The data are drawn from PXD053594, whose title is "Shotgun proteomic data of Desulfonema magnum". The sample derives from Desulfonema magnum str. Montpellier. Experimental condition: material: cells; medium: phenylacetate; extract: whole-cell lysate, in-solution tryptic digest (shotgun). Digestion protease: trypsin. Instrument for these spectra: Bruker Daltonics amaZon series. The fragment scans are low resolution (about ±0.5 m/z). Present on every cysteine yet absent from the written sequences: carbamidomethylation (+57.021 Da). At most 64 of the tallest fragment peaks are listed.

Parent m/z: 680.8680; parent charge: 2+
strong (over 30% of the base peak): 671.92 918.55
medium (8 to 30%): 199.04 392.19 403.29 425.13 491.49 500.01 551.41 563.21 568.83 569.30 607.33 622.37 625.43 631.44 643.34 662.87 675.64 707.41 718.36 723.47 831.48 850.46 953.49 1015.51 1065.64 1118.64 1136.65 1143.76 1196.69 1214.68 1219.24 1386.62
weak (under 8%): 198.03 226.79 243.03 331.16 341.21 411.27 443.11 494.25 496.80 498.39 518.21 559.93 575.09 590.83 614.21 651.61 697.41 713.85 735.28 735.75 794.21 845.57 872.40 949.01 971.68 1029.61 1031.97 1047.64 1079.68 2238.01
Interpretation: LESLSLSDLGQAK
Assignment confidence: 0.99
Matched intensity: 45%
Bond coverage: 10 of 12
Protein's organism: Desulfonema magnum
Residues whose order the peaks leave open: L1-E2, S3-L4
Identified fragments: b2 (243.03); y4 (403.29); y5-H2O (498.39); y11^2 (559.93); y6-NH3 (614.21); b6-H2O (625.43); y6 (631.44); b6 (643.34); precursor-H2O^2 (671.92); y7 (718.36); y8 (831.48); b8 (845.57); y9 (918.55); b10 (1015.51); y11 (1118.64); b11 (1143.76); b12-H2O (1196.69); b12 (1214.68)